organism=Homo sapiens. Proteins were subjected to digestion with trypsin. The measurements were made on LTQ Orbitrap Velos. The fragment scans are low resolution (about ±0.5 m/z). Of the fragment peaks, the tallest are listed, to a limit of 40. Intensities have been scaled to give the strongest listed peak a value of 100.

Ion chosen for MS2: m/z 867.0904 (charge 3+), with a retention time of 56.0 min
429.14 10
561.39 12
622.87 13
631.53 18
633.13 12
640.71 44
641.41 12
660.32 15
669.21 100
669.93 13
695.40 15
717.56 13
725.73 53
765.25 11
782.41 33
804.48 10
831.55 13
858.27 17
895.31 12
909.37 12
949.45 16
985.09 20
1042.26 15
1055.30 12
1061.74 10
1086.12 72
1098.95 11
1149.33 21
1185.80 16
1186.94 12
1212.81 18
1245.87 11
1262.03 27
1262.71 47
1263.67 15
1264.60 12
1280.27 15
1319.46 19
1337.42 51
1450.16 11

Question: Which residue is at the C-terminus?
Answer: The residue is arginine (R).

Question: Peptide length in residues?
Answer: Residues: 23.

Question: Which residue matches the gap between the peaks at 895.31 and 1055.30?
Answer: For a gap of 159.99, the match is cysteine (C) with carbamidomethylation, with residue mass 160.03.

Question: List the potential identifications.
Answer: {"GGNSLSDYKQVLGPQC(+57.02)LSYEVER": "99%"}

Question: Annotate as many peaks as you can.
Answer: 669.21 y11++, 1086.12 y18++, 725.73 y12++, 1337.42 y11, 1262.71 b12, 640.71 y10++, 782.41 y6, 1149.33 b11, 985.09 y16++, 1319.46 b13, 1212.81 b22++, 660.32 b13++ or y11-H2O++, 1042.26 y17++, 1263.67 b12 isotope, 695.40 y5, 622.87 b12-H2O++, 909.37 b17++, 1055.30 y8, 895.31 y7, 765.25 y6-NH3, 1098.95 b20++, 429.14 b5

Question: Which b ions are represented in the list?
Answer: b5, b11, b12, b13, b17, b20 and b22.

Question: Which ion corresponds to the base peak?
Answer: Assignment for m/z 669.21: y11++, i.e. the last 11 residues (GPQCLSYEVER), charge 2+.